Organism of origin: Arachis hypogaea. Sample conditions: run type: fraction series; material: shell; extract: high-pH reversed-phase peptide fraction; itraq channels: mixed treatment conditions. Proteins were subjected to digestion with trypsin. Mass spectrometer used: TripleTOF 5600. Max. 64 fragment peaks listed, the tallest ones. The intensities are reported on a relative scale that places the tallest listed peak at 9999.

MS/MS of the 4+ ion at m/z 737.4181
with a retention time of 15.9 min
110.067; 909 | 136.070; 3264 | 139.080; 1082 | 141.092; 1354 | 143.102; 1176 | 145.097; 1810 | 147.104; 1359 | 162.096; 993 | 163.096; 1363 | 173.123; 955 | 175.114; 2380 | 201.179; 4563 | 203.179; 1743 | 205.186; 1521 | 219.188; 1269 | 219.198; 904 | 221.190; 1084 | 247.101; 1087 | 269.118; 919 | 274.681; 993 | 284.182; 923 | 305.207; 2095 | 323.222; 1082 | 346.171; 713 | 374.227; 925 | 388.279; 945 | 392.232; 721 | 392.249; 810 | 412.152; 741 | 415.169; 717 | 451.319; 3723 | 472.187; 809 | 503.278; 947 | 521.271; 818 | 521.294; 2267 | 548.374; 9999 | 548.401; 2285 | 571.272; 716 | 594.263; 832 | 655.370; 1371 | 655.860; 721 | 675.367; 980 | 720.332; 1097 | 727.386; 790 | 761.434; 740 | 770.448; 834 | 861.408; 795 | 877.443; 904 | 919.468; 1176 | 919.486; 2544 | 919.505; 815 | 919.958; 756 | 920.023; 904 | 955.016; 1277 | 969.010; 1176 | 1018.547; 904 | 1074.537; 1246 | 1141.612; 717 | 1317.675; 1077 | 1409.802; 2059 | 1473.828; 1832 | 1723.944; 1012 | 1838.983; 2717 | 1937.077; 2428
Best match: (+304.21)-SEPGSDK(+304.21)VEGENVVYTVPK(+304.21), 99%
Modifications: an iTRAQ 8-plex tag on the N-terminus, an iTRAQ 8-plex tag on K7 and an iTRAQ 8-plex tag on K19
Molecular formula: C109[13C]21H212N31[15N]3O42
Intensity explained: 31%
Cleavages seen: 11 of 18
Order not shown by the fragments: P3-G4, S5-D6, V8-E9, G10-N12, Y15-V17
Labelled peaks:
- 451.319: y1
- 548.374: y2
- 1409.802: y10
- 392.249: b1
- 521.294: b2
- 675.367: b4
- 877.443: b6
- 655.370: b7++
- 919.468: b12++
- 969.010: b13++
- 1018.547: b14++
- 503.278: b2-H2O
- 1141.612: b16-H2O++
- 1473.828: p++